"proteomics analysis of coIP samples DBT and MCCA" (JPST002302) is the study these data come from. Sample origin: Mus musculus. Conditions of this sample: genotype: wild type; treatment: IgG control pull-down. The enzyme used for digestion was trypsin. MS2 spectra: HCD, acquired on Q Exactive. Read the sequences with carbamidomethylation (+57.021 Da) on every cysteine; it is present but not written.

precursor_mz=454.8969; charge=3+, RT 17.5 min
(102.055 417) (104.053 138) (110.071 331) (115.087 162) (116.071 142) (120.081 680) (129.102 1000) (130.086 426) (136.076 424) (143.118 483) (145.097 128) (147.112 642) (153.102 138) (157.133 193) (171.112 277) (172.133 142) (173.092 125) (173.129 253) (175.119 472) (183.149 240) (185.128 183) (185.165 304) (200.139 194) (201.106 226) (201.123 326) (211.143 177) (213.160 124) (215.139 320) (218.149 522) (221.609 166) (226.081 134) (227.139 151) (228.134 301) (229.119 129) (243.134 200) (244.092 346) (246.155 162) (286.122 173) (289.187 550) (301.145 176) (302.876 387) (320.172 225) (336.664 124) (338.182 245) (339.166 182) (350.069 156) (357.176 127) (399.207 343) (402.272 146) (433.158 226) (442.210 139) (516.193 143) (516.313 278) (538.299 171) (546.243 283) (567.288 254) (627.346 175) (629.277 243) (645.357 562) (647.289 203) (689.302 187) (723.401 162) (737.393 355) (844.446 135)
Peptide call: LPMGM[Oxidation]TAENLAAK
Chance of being right: 75%
Competing matches: LPM[Oxidation]GMTAENLAAK (prob. 25%)
Positional isomers that this scan does not fully resolve.
Protein: 3-ketoacyl-CoA thiolase, mitochondrial (Acaa2, Q8BWT1)
Taxon: Mus musculus
Annotated peaks for the leading candidate:
(102.055 417)(immonium E) (104.053 138)(immonium M) (110.071 331)(none) (115.087 162)(none) (116.071 142)(none) (120.081 680)(none) (129.102 1000)(y1-H2O) (130.086 426)(y1-NH3) (136.076 424)(none) (143.118 483)(none) (145.097 128)(y3²⁺) (147.112 642)(y1) (153.102 138)(none) (157.133 193)(none) (171.112 277)(none) (172.133 142)(none) (173.092 125)(none) (173.129 253)(none) (175.119 472)(none) (183.149 240)(a2) (185.128 183)(none) (185.165 304)(none) (200.139 194)(y2-H2O) (201.106 226)(none) (201.123 326)(y2-NH3) (211.143 177)(b2) (213.160 124)(none) (215.139 320)(none) (218.149 522)(y2) (221.609 166)(none) (226.081 134)(none) (227.139 151)(none) (228.134 301)(none) (229.119 129)(none) (243.134 200)(none) (244.092 346)(none) (246.155 162)(none) (286.122 173)(int. PMG) (289.187 550)(y3) (301.145 176)(none) (302.876 387)(none) (320.172 225)(none) (336.664 124)(none) (338.182 245)(none) (339.166 182)(int. ENL-H2O) (350.069 156)(none) (357.176 127)(int. ENL) (399.207 343)(b4) (402.272 146)(y4) (433.158 226)(int. PMGM[Oxidation]) (442.210 139)(none) (516.193 143)(none) (516.313 278)(y5) (538.299 171)(none) (546.243 283)(b5) (567.288 254)(none) (627.346 175)(y6-H2O) (629.277 243)(b6-H2O) (645.357 562)(y6) (647.289 203)(b6) (689.302 187)(none) (723.401 162)(none) (737.393 355)(none) (844.446 135)(none)